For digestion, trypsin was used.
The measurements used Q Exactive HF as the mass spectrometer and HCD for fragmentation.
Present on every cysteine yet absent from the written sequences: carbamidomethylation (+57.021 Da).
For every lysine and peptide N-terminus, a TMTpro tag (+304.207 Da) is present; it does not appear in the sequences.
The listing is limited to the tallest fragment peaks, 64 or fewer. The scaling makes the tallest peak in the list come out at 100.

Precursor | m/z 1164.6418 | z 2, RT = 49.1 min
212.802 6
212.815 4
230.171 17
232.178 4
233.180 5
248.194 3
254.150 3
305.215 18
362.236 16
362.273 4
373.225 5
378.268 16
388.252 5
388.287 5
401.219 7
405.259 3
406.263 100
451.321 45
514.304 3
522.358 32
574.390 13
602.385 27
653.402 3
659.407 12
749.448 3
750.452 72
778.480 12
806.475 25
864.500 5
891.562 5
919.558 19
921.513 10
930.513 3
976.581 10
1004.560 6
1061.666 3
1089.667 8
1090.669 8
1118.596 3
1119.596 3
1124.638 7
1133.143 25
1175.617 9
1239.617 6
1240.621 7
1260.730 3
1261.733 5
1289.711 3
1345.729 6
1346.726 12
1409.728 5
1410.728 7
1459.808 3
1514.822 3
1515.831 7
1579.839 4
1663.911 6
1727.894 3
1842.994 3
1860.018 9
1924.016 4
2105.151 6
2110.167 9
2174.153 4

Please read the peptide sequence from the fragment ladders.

Neutral precursor mass: 2327.269 Da, from m/z 1164.6418 at charge 2+.

The y ladder begins at 19.018 (water plus a proton) and is read from the C-terminus:
y1 451.321: +432.303 = K(+304.21)
y2 522.358: +71.037 = A
y3 653.402: +131.044 = M
y4 750.452: +97.050 = P
y5 864.500: +114.048 = N
y6 921.513: +57.013 = G
y? 1239.617: +318.104 = a gap, left open
y? 1409.728: +170.111 = possibly A + V, or G + L/I
From the final y ion to the full peptide (MH+): 918.55 = a gap, left open

From the N-terminus, the b series, with one proton (1.007) as its origin:
b1 406.263: +405.256 = T with the terminal +304.21
b3 602.385: +196.122 = possibly P + V
b4 659.407: +57.022 = G
b5 806.475: +147.068 = F
b6 919.558: +113.083 = L/I
b7 976.581: +57.023 = G
b8 1089.667: +113.086 = L/I
b10 1260.730: +171.063 = possibly G + N

Joining the ladders at b 1260.730 and y 921.513: 147.04 = M(+15.99)

These steps get as far as T[196.122]GFLGL[171.063]M[Oxidation]GNPMAK, leaving the gaps open. Any L could be I.

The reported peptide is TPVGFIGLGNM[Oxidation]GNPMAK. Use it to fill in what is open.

196.122 = PV (calculated 196.121)
171.063 = GN (calculated 171.064)
Whole peptide: calculated 2327.263 Da, measured 2327.269.

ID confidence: confident, 99%
Interpreted peaks:
- 254.150: int PVG
- 305.215: intact tag
- 378.268: a1
- 401.219: int PVGF
- 406.263: b1
- 451.321: y1
- 514.304: int PVGFI
- 522.358: y2
- 574.390: a3
- 602.385: b3
- 653.402: y3
- 659.407: b4
- 750.452: y4
- 778.480: a5
- 806.475: b5
- 864.500: y5
- 891.562: a6
- 919.558: b6
- 921.513: y6
- 976.581: b7
- 1004.560: y7-CH4SO
- 1061.666: a8
- 1089.667: b8
- 1090.669: b8 iso1
- 1118.596: y8-CH4SO
- 1119.596: y8-CH4SO iso1
- 1175.617: y9-CH4SO
- 1239.617: y9
- 1240.621: y9 iso1
- 1260.730: b10
- 1345.729: y11-CH4SO
- 1409.728: y11
- 1410.728: y11 iso1